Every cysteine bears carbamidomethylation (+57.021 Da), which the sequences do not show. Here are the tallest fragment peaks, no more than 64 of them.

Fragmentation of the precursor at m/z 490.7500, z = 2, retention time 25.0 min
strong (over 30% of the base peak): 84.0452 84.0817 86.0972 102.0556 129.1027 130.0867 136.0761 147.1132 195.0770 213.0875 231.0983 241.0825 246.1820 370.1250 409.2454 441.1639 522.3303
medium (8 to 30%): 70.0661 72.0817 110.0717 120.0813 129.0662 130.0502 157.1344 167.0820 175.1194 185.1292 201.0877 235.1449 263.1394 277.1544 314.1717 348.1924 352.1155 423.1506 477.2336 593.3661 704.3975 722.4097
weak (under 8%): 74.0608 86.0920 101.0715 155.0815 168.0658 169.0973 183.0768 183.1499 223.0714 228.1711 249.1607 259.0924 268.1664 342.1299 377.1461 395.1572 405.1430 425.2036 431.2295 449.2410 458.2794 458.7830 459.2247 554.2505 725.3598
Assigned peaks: 147.1132 is y1 +K, 246.1820 is y2 +V, 409.2454 is y3 +Y, 522.3303 is y4 +I, 593.3661 is y5 +A, 722.4097 is y6 +E, 259.0924 is b2 +EE, 129.1027 is y1-H2O, 130.0867 is y1-NH3, 228.1711 is y2-H2O, 704.3975 is y6-H2O, 241.0825 is b2-H2O, 370.1250 is b3-H2O, 441.1639 is b4-H2O, 554.2505 is b5-H2O, 102.0556 is a1, 231.0983 is a2, 157.1344 is int(AI-CO), 183.0768 is int(EA-H2O), 185.1292 is int(AI), 201.0877 is int(EA), 235.1449 is int(YV-CO), 249.1607 is int(IY-CO), 263.1394 is int(YV), 277.1544 is int(IY), 314.1717 is int(EAI), 348.1924 is int(AIY), 477.2336 is int(EAIY), 72.0817 is Imm-V, 84.0452 is Imm-E-H2O, 84.0817 is Imm-K-NH3, 86.0972 is Imm-L/I, 136.0761 is Imm-Y
Sequence: EEEAIYVK (almost certain)
Modifications: none
Monoisotopic mass: 979.4862 Da
Mass error: -0.8 ppm
Cleavages seen: 6 of 7
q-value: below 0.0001
Measured neutral mass: 979.485 Da
Order taken from the database: none

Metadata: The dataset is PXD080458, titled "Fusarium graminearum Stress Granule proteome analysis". The sample was prepared from Fusarium graminearum. Cleavage enzyme: trypsin. These spectra were measured on Q Exactive.